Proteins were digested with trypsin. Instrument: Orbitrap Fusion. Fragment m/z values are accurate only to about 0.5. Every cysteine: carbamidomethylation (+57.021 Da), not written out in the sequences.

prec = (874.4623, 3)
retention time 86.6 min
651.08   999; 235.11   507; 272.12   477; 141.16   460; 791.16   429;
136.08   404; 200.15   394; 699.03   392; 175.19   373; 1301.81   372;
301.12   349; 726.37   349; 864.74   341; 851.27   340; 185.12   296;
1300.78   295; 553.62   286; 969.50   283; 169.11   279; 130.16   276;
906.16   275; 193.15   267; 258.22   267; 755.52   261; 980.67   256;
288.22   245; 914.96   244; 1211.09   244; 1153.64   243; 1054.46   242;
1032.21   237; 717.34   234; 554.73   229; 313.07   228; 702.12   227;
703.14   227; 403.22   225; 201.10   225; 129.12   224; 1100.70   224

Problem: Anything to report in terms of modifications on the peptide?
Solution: No.

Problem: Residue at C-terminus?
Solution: Arginine (R).

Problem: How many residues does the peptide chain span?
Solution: 23 residues in total.

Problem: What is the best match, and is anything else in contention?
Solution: {"APPQEQIEVTEVPPHGWLVIEPR": 0.99}

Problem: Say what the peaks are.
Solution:
175.19: y1 +R
272.12: y2 +P
726.37: y6
969.50: y8 +GW
553.62: y9²⁺ +H
1300.78: y11 +PP
864.74: y15²⁺
169.11: b2 +AP
1054.46: b19²⁺
141.16: a2
651.08: y11²⁺ or b6

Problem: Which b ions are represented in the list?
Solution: b2 and b19.

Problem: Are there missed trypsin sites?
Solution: Missed cleavages: none.

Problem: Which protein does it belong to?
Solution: Alpha-amylase 3 (MSMEG_3576, A0QY91), residues 413 to 435.